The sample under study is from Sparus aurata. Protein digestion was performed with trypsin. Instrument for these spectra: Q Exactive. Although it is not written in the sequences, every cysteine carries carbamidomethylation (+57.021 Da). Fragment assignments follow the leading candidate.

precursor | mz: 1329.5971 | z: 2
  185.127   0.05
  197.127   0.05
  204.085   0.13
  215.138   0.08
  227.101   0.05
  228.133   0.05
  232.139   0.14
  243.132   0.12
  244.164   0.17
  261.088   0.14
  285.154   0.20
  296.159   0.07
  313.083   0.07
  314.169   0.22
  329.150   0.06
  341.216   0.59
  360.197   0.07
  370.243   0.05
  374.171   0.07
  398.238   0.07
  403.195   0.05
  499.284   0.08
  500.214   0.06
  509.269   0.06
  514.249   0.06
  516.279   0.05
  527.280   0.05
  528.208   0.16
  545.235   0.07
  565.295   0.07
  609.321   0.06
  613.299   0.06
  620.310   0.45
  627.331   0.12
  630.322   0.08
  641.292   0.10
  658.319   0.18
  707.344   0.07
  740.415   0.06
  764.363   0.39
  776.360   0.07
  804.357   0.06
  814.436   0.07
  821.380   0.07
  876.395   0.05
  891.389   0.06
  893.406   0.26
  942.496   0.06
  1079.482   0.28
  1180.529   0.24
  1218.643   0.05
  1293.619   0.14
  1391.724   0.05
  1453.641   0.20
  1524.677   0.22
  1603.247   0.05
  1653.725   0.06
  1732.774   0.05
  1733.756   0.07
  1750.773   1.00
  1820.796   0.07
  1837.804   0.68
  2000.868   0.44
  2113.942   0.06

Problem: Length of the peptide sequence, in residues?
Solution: A total of 23 residues.

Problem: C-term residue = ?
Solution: Arginine (R).

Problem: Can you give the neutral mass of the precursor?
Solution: The calculation (m/z − 1.00728) × 2 returns 2657.180 Da.

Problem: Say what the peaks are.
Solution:
197.127 int(LT-H2O)
215.138 int(LT)
227.101 int(PE)
228.133 int(NL)
232.139 y2
243.132 int(EL)
261.088 b2
285.154 int(LGN)
360.197 y3
374.171 b3
398.238 int(LGNL)
528.208 b5-NH3
545.235 b5
620.310 y5
630.322 a6
641.292 b6-NH3
658.319 b6
707.344 y6
764.363 y7
804.357 b7-NH3
821.380 b7
891.389 b8-NH3
893.406 y8
1079.482 y9
1180.529 y10
1293.619 y11
1453.641 y12
1524.677 y13
1653.725 y14
1732.774 y15-H2O
1733.756 y15-NH3
1750.773 y15
1837.804 y16
2000.868 y17
2113.942 y18

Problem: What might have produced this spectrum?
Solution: MELGNLYSPEACLTWEGSPYQGR, 99%

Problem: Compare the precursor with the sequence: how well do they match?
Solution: Expected m/z 1329.6018; deviation -3.5 ppm.